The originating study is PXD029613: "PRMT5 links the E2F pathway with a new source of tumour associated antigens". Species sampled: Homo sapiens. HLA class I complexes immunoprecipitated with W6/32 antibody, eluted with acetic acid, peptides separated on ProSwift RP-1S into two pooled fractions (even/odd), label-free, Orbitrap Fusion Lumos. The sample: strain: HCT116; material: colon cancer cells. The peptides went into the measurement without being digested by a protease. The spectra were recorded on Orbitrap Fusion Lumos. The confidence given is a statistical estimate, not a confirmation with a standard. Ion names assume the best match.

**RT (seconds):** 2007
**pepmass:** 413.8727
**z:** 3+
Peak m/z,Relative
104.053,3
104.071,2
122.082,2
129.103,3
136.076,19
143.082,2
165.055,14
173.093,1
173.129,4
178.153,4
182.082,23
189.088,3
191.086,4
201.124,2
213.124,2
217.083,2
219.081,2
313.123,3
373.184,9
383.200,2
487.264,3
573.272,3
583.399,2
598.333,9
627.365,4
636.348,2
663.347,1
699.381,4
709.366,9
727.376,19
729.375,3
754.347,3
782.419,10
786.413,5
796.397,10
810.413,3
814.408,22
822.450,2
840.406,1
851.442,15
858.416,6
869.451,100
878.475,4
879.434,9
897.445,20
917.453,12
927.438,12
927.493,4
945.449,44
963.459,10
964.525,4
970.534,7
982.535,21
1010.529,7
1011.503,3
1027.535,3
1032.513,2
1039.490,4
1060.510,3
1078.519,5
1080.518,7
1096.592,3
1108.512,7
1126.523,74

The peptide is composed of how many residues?
10 residues.

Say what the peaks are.
104.053	M immonium
136.076	Y immonium
173.129	a2
182.082	y1
201.124	b2
313.123	y2
373.184	internal SER
573.272	internal PKESM
754.347	y6
822.450	b7-H2O
927.493	b8
1039.490	y8
1108.512	y9-H2O
1126.523	y9

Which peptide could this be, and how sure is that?
ISERPKESMY - 99%

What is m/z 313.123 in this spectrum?
For m/z 313.123, the assignment is y2: the last 2 residues (MY), charge 1+.

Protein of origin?
Krueppel-like factor 10 (KLF10, Q13118), residues 19 to 28.